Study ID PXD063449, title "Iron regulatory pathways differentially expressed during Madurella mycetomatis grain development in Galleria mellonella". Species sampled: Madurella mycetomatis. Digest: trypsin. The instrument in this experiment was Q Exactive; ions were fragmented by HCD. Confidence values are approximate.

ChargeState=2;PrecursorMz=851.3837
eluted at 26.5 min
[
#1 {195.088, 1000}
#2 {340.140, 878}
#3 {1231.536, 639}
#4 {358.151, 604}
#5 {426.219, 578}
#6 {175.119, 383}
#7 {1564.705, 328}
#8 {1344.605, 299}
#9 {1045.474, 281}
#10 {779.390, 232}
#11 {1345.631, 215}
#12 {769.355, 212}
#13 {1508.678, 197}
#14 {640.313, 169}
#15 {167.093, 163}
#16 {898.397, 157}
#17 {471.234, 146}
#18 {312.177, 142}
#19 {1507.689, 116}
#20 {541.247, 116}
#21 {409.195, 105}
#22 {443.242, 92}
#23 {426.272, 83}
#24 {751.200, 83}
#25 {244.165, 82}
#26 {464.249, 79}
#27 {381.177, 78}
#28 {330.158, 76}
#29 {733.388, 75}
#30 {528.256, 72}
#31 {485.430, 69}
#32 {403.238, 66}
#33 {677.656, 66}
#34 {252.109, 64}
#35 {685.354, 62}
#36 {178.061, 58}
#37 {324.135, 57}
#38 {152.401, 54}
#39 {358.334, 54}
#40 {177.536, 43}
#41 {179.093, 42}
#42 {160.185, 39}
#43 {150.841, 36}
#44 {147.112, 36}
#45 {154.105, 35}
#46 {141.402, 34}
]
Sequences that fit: {"HGYIGEFEEVDNHR": "99%"}
Modifications: none; Formula: C74H104N22O25; Calculated mass: 1700.7543 Da; Precursor error: -0.9 ppm; Intensity explained: 78%; Bonds covered: 13 of 13; Source protein: 40S ribosomal protein S22 (MMYC01_208486, A0A175VRR2); Protein positions: 44-57; Organism: Madurella mycetomatis; Precursor neutral mass: 1700.753 Da; Order not fixed by the main ion series: none
Identified fragments: b2 at 195.088, b3-H2O at 340.140, y10 at 1231.536, b3 at 358.151, y3 at 426.219, y1 at 175.119, y13 at 1564.705, y11 at 1344.605, y8 at 1045.474, y6 at 769.355, y5 at 640.313, a2 at 167.093, y7 at 898.397, b4 at 471.234, y2 at 312.177, y12 at 1507.689, y4 at 541.247, y3-NH3 at 409.195, a4 at 443.242, a3 at 330.158, b5 at 528.256, int(NH) at 252.109